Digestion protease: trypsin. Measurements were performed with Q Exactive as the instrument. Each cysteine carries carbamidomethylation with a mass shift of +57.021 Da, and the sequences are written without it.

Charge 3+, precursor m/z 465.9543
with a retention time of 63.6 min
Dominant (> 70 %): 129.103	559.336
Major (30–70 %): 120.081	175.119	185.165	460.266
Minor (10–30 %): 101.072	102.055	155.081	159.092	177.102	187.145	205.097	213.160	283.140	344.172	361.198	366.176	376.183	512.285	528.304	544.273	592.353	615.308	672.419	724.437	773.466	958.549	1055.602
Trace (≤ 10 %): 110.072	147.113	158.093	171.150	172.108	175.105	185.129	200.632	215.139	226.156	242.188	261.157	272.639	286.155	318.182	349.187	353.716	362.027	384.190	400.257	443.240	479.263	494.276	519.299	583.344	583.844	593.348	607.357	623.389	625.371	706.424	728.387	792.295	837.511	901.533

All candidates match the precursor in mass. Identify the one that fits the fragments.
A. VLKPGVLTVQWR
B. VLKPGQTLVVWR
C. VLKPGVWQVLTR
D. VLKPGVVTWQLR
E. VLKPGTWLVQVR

B, which is VLKPGQTLVVWR. How many b and y ions match? 8 for A, 14 for B, 7 for C, 7 for D and 7 for E.

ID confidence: 0.99
Annotated peaks: 175.119 (y1), 361.198 (y2), 460.266 (y3), 559.336 (y4), 672.419 (y5), 773.466 (y6), 901.533 (y7), 958.549 (y8), 1055.602 (y9), 528.304 (y9^2), 592.353 (y10^2), 213.160 (b2), 623.389 (b6), 724.437 (b7), 158.093 (y1-17), 344.172 (y2-17), 443.240 (y3-17), 519.299 (y9-18^2), 583.344 (y10-18^2), 583.844 (y10-17^2), 706.424 (b7-18), 353.716 (b7-18^2), 185.165 (a2), 155.081 (PG internal), 187.145 (TL-28 internal), 215.139 (TL internal), 226.156 (KP internal), 242.188 (LK internal), 283.140 (PGQ internal), 286.155 (VW internal), 384.190 (PGQT internal), 101.072 (immonium Q), 159.092 (immonium W)